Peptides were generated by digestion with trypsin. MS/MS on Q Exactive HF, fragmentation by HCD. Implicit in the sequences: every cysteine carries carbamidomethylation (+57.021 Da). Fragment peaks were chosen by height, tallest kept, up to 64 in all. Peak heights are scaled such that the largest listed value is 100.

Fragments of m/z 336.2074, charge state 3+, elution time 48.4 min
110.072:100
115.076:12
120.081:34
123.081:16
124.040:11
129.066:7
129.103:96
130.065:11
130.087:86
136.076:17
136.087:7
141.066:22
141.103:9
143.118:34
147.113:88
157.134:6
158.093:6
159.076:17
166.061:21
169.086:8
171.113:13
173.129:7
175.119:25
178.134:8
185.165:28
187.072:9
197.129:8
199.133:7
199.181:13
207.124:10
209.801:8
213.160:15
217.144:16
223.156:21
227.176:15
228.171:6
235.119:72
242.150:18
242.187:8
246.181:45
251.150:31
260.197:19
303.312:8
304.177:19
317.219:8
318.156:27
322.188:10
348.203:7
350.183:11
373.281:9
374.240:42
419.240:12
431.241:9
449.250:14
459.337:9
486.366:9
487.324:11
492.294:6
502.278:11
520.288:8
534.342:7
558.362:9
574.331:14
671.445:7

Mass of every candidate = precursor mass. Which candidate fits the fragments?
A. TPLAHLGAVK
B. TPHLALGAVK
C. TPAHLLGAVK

The answer is TPHLALGAVK, option B. Matches (b and y ions) = 6 for A, 9 for B and 6 for C.

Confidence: 99%
Labelled peaks:
imm(H) 110.072
y1-H2O 129.103
y1-NH3 130.087
y1 147.113
a2 171.113
y2-H2O 228.171
ALG internal 242.150
y2 246.181
y3 317.219
b3-H2O 318.156
HLA internal 322.188
PHL internal 348.203
y4 374.240
PHLA internal 419.240
b4-H2O 431.241
b4 449.250
y5 487.324
a5 492.294
b5-H2O 502.278
b5 520.288
y6 558.362
y7 671.445